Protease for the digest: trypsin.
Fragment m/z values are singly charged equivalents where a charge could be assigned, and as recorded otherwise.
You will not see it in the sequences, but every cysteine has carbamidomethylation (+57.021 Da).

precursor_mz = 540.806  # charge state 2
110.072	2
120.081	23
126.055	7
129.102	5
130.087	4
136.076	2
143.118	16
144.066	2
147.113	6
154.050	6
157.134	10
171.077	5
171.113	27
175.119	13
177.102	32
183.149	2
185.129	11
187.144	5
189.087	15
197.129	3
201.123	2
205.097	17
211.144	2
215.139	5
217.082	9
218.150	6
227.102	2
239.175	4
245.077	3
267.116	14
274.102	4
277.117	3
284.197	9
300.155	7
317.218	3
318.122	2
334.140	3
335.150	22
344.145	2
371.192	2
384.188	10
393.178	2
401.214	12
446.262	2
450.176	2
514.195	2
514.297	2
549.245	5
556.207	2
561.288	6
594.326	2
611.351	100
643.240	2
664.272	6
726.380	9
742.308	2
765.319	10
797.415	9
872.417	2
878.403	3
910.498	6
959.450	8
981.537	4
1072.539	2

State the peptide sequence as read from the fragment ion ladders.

Precursor: m/z 540.806; charge: 2+; neutral mass: 1079.597 Da.

y ions: C-terminus first, starting mass water plus a proton (19.018):
y1 175.119: +156.101 = R
y3 401.214: +226.095 = a gap that may be E + P (this step gives no order)
y4 514.297: +113.083 = L/I
y5 611.351: +97.054 = P
y6 726.380: +115.029 = D
y7 797.415: +71.035 = A
y8 910.498: +113.083 = L/I
y9 981.537: +71.039 = A
Gap from the last y ion to MH+: 99.07 = V

Reading the b ions from the N-terminus, with a proton (1.007) as the start:
b2 171.113: +170.106 = a gap that may be A + V, or G + L/I (this step gives no order)
b3 284.197: +113.084 = L/I

These singly charged ions give only part of the sequence: VALADPL[226.095]R. I and L are not distinguished.

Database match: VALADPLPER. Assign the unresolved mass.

- PE: calculated 226.095, observed 226.095
Calculated mass 1079.598 Da; observed 1079.597 Da.

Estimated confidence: firm, 99%
Ion assignments: 143.12 = a2 | 157.13 = int(AL-CO) | 171.11 = b2 | 175.12 = y1 | 183.15 = int(PL-CO) | 185.13 = int(AL) | 211.14 = int(PL) | 227.10 = int(PE) | 284.20 = b3 | 300.16 = int(LAD) | 371.19 = int(ALAD) | 384.19 = y3-NH3 | 401.21 = y3 | 514.30 = y4 | 594.33 = y5-NH3 | 611.35 = y5 | 726.38 = y6 | 797.42 = y7 | 910.50 = y8 | 981.54 = y9